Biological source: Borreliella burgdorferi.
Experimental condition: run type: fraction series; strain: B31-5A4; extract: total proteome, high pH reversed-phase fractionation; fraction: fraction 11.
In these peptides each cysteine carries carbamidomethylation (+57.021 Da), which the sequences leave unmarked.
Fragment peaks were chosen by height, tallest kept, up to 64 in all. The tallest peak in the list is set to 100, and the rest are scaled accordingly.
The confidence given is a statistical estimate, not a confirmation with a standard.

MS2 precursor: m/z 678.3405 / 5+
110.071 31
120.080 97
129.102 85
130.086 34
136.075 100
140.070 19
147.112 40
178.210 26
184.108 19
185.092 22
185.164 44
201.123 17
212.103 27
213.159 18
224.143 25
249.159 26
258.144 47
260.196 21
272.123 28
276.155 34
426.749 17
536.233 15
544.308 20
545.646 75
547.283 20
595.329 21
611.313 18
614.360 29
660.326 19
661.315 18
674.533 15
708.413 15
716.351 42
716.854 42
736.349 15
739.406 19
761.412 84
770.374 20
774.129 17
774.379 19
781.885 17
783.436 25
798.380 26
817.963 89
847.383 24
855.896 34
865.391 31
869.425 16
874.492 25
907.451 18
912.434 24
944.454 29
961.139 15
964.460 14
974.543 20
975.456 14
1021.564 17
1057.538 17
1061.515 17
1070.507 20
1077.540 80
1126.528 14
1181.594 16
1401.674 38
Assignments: no ion series assigned
Potential peptides: not identified